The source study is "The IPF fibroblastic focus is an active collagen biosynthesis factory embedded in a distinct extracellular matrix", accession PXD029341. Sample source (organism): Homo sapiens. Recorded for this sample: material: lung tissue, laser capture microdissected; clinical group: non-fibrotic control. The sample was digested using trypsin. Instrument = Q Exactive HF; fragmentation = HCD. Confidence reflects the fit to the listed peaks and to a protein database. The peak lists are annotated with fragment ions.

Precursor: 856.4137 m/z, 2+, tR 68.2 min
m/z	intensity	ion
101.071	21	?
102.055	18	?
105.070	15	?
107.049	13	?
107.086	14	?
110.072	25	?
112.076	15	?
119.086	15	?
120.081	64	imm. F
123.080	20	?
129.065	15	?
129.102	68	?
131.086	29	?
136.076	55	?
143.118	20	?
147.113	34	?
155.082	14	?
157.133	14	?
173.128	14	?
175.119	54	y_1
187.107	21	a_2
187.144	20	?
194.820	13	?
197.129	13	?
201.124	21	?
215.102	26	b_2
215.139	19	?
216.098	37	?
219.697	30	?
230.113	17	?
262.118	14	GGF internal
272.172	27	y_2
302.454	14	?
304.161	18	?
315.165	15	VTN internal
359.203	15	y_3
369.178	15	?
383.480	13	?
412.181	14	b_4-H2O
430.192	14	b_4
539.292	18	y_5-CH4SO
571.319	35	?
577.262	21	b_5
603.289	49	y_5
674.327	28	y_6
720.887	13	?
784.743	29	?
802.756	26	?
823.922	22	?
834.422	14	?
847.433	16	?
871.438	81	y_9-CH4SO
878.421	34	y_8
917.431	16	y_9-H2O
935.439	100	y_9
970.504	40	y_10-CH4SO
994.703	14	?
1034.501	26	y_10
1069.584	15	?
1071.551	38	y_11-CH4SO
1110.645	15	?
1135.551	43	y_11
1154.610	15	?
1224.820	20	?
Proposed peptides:
  DVTNFTVGGFAPM[+15.9949]SPR [secure, 99%]
Molecular formula: C75H114N20O24S
Backbone bonds with an ion: 11 of 15
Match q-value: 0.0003